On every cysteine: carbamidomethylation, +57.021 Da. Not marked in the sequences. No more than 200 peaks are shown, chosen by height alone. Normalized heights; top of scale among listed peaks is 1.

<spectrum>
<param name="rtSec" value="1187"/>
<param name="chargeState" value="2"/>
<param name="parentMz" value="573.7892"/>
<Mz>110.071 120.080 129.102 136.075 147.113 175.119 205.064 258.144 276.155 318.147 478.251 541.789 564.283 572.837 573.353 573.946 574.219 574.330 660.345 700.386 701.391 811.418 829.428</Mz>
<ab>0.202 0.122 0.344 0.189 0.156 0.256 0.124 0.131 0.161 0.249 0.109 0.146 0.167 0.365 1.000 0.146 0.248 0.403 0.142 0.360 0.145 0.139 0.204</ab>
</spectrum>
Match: M[Oxidation]GIEPVIDEK, probability 99%
PTMs: oxidation on M1; Matched intensity: 39%; Bonds covered: 5 of 9; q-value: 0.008; Measured neutral mass: 1145.564 Da; Order not shown by the fragments: M1-G2, P5-D8
Peak assignments: y1-H2O at 129.102, y1 at 147.113, b2 at 205.064, y2-H2O at 258.144, y2 at 276.155, b3 at 318.147, p-CH4SO(2+) at 541.789, y6 at 700.386, y6 13C at 701.391, y7-H2O at 811.418, y7 at 829.428

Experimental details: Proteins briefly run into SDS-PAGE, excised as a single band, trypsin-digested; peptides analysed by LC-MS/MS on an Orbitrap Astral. Sample conditions: material: biological traces on historical clothing; extract: SDS-PAGE single band, trypsin digest. The proteins had been digested by trypsin. Which instrument? Orbitrap Astral.